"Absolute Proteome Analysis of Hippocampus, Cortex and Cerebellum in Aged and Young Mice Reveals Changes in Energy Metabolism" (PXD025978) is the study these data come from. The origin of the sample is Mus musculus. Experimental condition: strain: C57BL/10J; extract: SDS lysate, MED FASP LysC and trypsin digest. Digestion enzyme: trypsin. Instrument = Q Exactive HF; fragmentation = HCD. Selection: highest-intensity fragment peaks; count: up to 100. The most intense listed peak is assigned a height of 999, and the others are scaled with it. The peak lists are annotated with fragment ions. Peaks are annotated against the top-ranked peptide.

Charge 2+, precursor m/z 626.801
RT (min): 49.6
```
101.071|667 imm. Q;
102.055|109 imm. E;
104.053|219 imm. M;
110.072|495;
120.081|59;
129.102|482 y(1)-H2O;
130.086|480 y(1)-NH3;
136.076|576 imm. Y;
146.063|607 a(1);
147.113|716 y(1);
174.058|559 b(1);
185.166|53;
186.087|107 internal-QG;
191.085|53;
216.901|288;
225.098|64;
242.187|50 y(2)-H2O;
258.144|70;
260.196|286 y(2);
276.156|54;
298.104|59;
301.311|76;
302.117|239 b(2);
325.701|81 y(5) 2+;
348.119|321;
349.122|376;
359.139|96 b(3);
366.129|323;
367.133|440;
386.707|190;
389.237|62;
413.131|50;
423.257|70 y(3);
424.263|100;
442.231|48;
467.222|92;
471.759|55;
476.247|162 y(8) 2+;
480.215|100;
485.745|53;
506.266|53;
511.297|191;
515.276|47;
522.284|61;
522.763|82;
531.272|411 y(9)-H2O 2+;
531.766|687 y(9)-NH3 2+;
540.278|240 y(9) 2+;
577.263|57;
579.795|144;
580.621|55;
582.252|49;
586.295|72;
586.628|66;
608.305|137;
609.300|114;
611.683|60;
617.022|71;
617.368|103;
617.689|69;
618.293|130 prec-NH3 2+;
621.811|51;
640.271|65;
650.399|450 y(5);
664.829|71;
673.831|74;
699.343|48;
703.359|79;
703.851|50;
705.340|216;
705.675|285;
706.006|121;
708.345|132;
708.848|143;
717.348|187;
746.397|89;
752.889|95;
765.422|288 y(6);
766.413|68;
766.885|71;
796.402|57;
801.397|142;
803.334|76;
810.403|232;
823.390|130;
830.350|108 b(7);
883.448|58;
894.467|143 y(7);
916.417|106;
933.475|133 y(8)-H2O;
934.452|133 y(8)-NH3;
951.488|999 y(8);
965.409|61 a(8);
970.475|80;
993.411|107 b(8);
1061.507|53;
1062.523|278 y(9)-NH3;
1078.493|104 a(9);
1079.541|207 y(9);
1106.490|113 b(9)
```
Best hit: (+42.01)-MQGEDARYLK (confidence 99%)
Modified residues: acetylation on the N-terminus
Molecular formula: C53H85N15O18S
Calculated mass: 1251.5918 Da
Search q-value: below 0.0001
Source protein: Kinesin-associated protein 3 (Kifap3, P70188)
Protein positions: 1-10
Species: Mus musculus
Neutral mass: 1251.587 Da